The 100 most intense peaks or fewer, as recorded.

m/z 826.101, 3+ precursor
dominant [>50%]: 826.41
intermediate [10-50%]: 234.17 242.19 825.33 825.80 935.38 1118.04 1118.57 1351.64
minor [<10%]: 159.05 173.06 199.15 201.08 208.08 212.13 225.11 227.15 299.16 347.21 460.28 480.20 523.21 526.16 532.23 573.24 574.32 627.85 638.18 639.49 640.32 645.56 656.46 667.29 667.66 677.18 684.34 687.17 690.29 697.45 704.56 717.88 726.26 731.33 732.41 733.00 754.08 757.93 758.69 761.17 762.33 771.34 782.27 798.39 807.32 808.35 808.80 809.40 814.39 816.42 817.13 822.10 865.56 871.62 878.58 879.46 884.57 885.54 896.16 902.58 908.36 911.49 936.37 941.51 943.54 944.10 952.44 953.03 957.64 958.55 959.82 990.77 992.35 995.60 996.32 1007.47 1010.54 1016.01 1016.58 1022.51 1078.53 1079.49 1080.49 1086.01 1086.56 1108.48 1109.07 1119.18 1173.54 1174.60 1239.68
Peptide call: LQGFQLTHSLGGGTGSGM[+15.9949]GTLLISK
How sure: 50%
Alternatives: LQGFQLTHSLGGGTGSGM[+15.9949]GTLLLSK 50%
Peak labels, taking the likeliest candidate:
- 234.17: y2
- 347.21: y3
- 460.28: y4
- 573.24: y5
- 731.33: y7
- 878.58: y8
- 935.38: y9
- 1022.51: y10
- 1079.49: y11
- 1351.64: y15
- 733.00: y16(2+)
- 1016.01: y21(2+)
- 1118.04: y23(2+)
- 242.19: b2
- 299.16: b3
- 574.32: b5
- 687.17: b6
- 1239.68: b12
- 771.34: b16(2+)
- 656.46: y6-H2O
- 908.36: b8-NH3
- 1108.48: b10-NH3
- 732.41: y7 13C
- 936.37: y9 13C
- 1080.49: y11 13C

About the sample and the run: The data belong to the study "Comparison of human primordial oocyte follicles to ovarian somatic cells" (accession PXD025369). This one is from Homo sapiens. Digestion: trypsin. Spectra were recorded on Orbitrap Eclipse using HCD fragmentation. Fragment tolerance: 0.5 m/z.